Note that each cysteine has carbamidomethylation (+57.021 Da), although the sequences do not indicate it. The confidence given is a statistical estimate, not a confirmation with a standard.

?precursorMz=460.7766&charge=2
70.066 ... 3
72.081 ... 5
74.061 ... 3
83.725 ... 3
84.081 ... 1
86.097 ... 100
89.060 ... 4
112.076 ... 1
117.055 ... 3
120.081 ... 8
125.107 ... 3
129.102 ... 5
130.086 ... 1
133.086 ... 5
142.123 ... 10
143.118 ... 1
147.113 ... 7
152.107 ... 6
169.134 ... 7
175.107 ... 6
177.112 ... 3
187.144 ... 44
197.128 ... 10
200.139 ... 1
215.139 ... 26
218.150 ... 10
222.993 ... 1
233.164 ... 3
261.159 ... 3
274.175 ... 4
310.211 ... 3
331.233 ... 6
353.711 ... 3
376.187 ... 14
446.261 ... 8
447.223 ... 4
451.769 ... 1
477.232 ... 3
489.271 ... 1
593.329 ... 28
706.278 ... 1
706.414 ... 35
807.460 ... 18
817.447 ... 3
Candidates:
#1 LTIFDIAK | 99%
PTMs: none
Share of listed intensity explained: 83%
Cleavages seen: 7 of 7
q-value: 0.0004
Neutral mass: 919.539 Da
Residues the ladder does not order: none
Fragment ions: immonium T at 74.061 | immonium K-NH3 at 84.081 | immonium L/I at 86.097 | immonium F at 120.081 | y1-H2O at 129.102 | y1-NH3 at 130.086 | y1 at 147.113 | a2 at 187.144 | b2-H2O at 197.128 | y2-H2O at 200.139 | b2 at 215.139 | y2 at 218.150 | int(IF-CO) at 233.164 | int(IF) at 261.159 | b3-H2O at 310.211 | y3 at 331.233 | y6^2 at 353.711 | int(IFD) at 376.187 | y4 at 446.261 | int(FDIA) at 447.223 | precursor-H2O^2 at 451.769 | int(TIFD) at 477.232 | int(IFDI) at 489.271 | y5 at 593.329 | y6 at 706.414 | y7 at 807.460

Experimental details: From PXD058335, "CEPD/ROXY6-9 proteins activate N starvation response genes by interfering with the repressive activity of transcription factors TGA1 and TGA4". Derived from Arabidopsis thaliana. The sample: strain: Col-0; material: root; treatment: biotin 150 µM, 1 h; extract: streptavidin pull-down of biotinylated proteins. Proteins were digested with trypsin. Tandem mass spectra were obtained on Q Exactive HF. Note that fragments of known charge are reported as if singly charged.